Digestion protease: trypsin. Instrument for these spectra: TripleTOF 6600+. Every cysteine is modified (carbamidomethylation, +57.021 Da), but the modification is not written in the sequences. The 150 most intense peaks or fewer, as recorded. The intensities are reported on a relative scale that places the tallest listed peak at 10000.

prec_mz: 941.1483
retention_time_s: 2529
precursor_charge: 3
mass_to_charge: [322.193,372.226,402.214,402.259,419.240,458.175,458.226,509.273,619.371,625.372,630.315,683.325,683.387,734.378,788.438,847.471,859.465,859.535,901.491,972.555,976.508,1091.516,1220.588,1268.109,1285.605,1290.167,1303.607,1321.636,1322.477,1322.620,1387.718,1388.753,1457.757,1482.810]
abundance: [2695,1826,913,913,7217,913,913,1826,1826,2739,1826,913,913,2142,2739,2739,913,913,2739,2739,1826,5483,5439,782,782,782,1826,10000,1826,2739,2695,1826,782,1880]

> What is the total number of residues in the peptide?
Residue count: 25.

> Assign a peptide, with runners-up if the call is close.
1) VGVQLQYLAEGTQITEDEIDSLPFR (prob. 99%)

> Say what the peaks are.
322.193 -> y_2; 402.214 -> y_3-NH3; 419.240 -> y_3; 619.371 -> y_5; 625.372 -> b_6; 734.378 -> y_6; 788.438 -> b_7; 847.471 -> y_7; 972.555 -> b_9; 976.508 -> y_8; 1091.516 -> y_9; 1220.588 -> y_10; 1303.607 -> y_11-H2O; 1321.636 -> y_11; 1387.718 -> b_13; 1482.810 -> b_14-H2O

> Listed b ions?
b6, b7, b9 and b13.

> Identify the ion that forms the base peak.
m/z 1321.636: y_11, the last 11 residues (TEDEIDSLPFR), charge 1+.

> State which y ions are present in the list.
y2, y3, y5, y6, y7, y8, y9, y10 and y11.